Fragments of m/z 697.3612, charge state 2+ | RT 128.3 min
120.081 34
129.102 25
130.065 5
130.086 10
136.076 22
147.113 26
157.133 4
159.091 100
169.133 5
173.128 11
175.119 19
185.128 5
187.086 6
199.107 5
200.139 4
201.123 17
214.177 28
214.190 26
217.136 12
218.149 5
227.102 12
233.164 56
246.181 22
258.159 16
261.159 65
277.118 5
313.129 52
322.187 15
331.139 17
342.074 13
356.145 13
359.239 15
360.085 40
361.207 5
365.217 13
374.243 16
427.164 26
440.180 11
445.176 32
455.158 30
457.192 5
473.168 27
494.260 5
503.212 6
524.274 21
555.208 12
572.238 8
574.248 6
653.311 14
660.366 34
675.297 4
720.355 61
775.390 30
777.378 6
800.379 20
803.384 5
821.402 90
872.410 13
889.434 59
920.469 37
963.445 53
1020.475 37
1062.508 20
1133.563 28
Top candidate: IFLMNDSVDLAR
Estimated confidence: 99%
Mods: none; Monoisotopic mass: 1392.7071 Da; Intensity explained: 28%; Cleavages seen: 7 of 11; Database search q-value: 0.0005; Order not fixed by the main ion series: I1-F2, S7-D9, L10-A11
Ion assignments:
- 120.081: imm(F)
- 175.119: y1
- 233.164: a2
- 261.159: b2
- 359.239: y3
- 374.243: b3
- 660.366: y6
- 775.390: y7
- 872.410: y8-17
- 889.434: y8
- 1020.475: y9
- 1133.563: y10
Another precursor seems to contribute: GSWVYFEYDVK [z=2] - y1 147.113, y2 246.181, b3 331.139, y3 361.207, y4 524.274, y5 653.311, y6 800.379, y7 963.445, y8 1062.508

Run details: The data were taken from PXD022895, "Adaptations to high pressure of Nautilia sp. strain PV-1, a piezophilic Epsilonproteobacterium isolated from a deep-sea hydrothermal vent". Species sampled: Nautilia sp. PV-1. Sample conditions: strain: PV-1; material: cells; genome: NZ_CP026530. The protease here was trypsin. Instrument used: Q Exactive HF.